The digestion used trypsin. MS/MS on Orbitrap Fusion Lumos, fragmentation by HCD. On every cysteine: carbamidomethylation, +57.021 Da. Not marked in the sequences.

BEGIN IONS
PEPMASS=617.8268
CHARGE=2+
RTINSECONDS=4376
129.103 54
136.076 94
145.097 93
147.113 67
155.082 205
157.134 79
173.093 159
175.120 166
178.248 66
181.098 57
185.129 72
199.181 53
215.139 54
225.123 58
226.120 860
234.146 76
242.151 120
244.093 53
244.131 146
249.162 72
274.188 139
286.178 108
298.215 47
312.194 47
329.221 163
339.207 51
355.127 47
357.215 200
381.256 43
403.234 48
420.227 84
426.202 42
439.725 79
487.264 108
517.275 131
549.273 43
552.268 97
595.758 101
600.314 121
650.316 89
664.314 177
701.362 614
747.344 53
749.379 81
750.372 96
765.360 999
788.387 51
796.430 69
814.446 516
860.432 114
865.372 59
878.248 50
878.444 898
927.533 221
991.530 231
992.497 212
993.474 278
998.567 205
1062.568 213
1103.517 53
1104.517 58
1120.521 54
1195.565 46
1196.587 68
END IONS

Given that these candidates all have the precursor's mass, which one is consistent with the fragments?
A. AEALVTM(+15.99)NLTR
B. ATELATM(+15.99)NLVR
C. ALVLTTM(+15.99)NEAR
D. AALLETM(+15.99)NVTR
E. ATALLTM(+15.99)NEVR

E; ATALLTM(+15.99)NEVR. b and y ions matched to peaks: 2 for A, 4 for B, 2 for C, 2 for D and 13 for E.

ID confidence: high
Peak labels:
a2+ 145.097
b2-H2O+ 155.082
int AL-CO 157.134
b2+ 173.093
y1+ 175.120
int AL 185.129
int LT 215.139
b3-H2O+ 226.120
int NE 244.093
b3+ 244.131
y2+ 274.188
int TAL 286.178
int ALL 298.215
a4+ 329.221
b4-H2O+ 339.207
b4+ 357.215
y3+ 403.234
y7++ 439.725
y8-H2O++ 487.264
y4+ 517.275
y5-CH4SO+ 600.314
y5+ 664.314
y6-CH4SO+ 701.362
y6-H2O+ 747.344
y6+ 765.360
y7-CH4SO+ 814.446
y7-H2O+ 860.432
y7+ 878.444
y8-CH4SO+ 927.533
y8+ 991.530
y9-CH4SO+ 998.567
y9+ 1062.568